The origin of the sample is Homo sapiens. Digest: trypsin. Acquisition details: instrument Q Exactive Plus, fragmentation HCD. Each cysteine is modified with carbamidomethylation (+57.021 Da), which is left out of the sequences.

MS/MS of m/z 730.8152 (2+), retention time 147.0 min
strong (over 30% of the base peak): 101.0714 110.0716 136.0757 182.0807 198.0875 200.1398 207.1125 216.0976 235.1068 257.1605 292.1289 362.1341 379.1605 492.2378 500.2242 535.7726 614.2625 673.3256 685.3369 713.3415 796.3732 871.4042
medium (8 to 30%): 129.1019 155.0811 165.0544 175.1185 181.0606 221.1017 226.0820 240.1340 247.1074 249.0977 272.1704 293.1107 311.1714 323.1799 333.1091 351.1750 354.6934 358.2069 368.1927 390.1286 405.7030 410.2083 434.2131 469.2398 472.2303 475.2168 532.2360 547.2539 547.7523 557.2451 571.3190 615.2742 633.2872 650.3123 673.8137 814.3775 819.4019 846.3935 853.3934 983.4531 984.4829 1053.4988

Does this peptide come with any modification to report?
Yes, it is modified: phosphorylation on S11.

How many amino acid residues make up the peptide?
13 amino acid residues.

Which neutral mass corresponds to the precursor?
(m/z − 1.00728) × 2 = 1459.616 Da.

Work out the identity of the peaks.
182.0807 = y1 | 235.1068 = b2 | 500.2242 = b4 | 557.2451 = b5 | 614.2625 = b6 | 713.3415 = b7 | 814.3775 = b8 | 871.4042 = b9 | 984.4829 = b10 | 292.1289 = y2-H2O | 293.1107 = y2-NH3 | 379.1605 = y3-H3PO4 | 650.3123 = y6-H3PO4 | 796.3732 = b8-H2O | 853.3934 = b9-H2O | 1053.4988 = b11-H3PO4 | 207.1125 = a2 | 472.2303 = a4 | 685.3369 = a7 | 351.1750 = int HGGV | 101.0714 = Imm-Q | 110.0716 = Imm-H | 136.0757 = Imm-Y

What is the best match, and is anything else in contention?
AYQHGGVTGLS(ph)QY
Estimated probability: 0.99